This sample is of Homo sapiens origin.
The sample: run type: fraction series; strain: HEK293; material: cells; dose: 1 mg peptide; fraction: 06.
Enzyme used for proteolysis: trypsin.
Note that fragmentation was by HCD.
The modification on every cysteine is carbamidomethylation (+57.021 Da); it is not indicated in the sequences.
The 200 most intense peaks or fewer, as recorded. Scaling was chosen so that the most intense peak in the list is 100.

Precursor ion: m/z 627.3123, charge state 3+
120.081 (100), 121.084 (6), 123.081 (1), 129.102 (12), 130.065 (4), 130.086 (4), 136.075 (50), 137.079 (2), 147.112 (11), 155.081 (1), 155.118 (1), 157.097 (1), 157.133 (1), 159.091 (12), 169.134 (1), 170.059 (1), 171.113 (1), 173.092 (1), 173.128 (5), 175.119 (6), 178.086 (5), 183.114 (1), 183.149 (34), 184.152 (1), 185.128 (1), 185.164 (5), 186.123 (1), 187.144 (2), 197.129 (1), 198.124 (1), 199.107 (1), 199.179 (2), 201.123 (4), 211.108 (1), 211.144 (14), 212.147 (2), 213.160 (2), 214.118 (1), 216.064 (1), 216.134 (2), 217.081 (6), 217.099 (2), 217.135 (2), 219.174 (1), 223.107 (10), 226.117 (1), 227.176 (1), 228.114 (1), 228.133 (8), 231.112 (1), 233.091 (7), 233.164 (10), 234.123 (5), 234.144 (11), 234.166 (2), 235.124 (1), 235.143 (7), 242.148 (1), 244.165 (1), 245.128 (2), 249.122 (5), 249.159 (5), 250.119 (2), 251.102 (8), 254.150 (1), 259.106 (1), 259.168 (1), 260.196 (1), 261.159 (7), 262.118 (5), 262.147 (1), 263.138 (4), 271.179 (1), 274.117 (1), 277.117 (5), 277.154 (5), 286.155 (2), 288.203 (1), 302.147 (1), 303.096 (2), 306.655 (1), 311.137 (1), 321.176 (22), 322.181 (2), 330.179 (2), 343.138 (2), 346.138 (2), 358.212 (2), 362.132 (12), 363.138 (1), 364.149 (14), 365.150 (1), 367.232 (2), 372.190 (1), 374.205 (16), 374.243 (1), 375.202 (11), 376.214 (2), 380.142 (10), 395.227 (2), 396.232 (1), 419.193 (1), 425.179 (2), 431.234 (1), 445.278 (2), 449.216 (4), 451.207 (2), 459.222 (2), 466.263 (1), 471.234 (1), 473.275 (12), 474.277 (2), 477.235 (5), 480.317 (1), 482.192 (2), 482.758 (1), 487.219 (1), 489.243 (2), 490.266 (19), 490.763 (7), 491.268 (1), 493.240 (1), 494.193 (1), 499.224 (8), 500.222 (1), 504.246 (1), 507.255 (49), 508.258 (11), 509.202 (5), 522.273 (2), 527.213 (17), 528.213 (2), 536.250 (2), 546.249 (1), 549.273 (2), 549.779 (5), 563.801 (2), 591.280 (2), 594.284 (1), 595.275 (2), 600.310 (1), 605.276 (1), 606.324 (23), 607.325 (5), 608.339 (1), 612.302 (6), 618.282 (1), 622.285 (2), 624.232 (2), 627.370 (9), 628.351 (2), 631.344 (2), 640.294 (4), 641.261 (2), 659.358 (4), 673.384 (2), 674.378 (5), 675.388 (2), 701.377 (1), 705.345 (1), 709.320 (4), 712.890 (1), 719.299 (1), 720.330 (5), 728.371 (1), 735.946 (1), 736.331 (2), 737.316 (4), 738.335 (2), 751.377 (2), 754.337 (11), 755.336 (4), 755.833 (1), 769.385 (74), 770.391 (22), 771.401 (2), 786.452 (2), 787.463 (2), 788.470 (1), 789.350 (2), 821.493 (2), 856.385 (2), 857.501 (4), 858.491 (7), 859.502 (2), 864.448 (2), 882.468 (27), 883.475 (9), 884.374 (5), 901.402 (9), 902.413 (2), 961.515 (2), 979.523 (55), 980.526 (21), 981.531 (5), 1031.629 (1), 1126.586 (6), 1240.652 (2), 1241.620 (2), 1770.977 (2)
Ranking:
1) YSQ[Deamidated]FINFPIYVWSSK (prob. 0.99)
Elemental formula: C93H126N18O24; Error: -2.2 ppm; Share of listed intensity explained: 81%; Protein: Endoplasmin (HSP90B1, P14625); Neutral mass: 1878.915 Da; Order not shown by the fragments: Y1-S2
Interpreted peaks: 147.112 y1, 234.144 y2, 321.176 y3, 507.255 y4, 606.324 y5, 769.385 y6, 882.468 y7, 979.523 y8, 490.266 y8++, 1126.586 y9, 563.801 y9++, 251.102 b2, 380.142 b3, 527.213 b4, 640.294 b5, 754.337 b6, 901.402 b7, 129.102 y1-H2O, 130.086 y1-NH3, 216.134 y2-H2O, 489.243 y4-H2O, 245.128 y4-H2O++, 751.377 y6-H2O, 864.448 y7-H2O, 961.515 y8-H2O, 612.302 y10-NH3++, 233.091 b2-H2O, 362.132 b3-H2O, 509.202 b4-H2O, 622.285 b5-H2O, 736.331 b6-H2O, 737.316 b6-NH3, 884.374 b7-NH3, 223.107 a2, 183.149 internal-PI-CO, 211.144 internal-PI, 217.081 internal-SQ[Deamidated], 228.133 internal-IN, 233.164 internal-FI-CO, 234.123 internal-NF-CO, 235.143 internal-YV-CO, 249.122 internal-Q[Deamidated]F-CO, 249.159 internal-IY-CO, 261.159 internal-FI, 262.118 internal-NF, 263.138 internal-YV, 274.117 internal-WS, 277.117 internal-Q[Deamidated]F, 277.154 internal-IY, 286.155 internal-VW, 346.138 internal-SQ[Deamidated]F-H2O, 358.212 internal-FPI, 364.149 internal-SQ[Deamidated]F, 374.205 internal-PIY, 375.202 internal-FIN, 449.216 internal-YVW, 473.275 internal-PIYV, 477.235 internal-SQ[Deamidated]FI, 504.246 internal-Q[Deamidated]FIN, 522.273 internal-FINF, 536.250 internal-YVWS, 659.358 internal-PIYVW, 120.081 Imm-F, 136.075 Imm-Y, 159.091 Imm-W, 121.084 Imm-F 13C, 137.079 Imm-Y 13C, 184.152 internal-PI-CO 13C, 212.147 internal-PI 13C, 234.166 internal-FI-CO 13C, 235.124 internal-NF-CO 13C, 322.181 y3 13C, 363.138 b3-H2O 13C, 365.150 internal-SQ[Deamidated]F 13C, 474.277 internal-PIYV 13C, 490.763 y8++ 13C, 491.268 y8++ 13C2, 508.258 y4 13C, 528.213 b4 13C, 607.325 y5 13C, 755.336 b6 13C, 770.391 y6 13C, 771.401 y6 13C2, 883.475 y7 13C, 902.413 b7 13C, 980.526 y8 13C, 981.531 y8 13C2